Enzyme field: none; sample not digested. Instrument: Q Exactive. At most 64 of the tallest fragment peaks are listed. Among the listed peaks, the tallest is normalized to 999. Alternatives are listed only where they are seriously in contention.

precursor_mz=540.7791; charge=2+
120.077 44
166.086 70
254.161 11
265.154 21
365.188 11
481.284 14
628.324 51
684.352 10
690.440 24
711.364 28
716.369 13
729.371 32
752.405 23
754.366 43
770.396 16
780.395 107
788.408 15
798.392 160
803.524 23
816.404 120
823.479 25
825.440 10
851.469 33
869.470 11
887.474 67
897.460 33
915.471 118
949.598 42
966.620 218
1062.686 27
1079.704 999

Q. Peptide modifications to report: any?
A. Yes, it carries oxidation on M6.

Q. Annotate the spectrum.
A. 166.086 -> y1 | 265.154 -> y2 | 254.161 -> b2 | 481.284 -> b5 | 628.324 -> b6 | 729.371 -> b7 | 365.188 -> b7++ | 816.404 -> b8 | 915.471 -> b9 | 711.364 -> b7-H2O | 752.405 -> b8-CH4SO | 798.392 -> b8-H2O | 851.469 -> b9-CH4SO | 897.460 -> b9-H2O | 788.408 -> a8 | 887.474 -> a9

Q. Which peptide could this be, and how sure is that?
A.
1. RPGLGM(+15.99)TSVF (high)

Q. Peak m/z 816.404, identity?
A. Peak at m/z 816.404, assigned b8: the first 8 residues (RPGLGMTS), charge 1+.

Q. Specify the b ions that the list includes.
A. b2, b5, b6, b7, b8 and b9.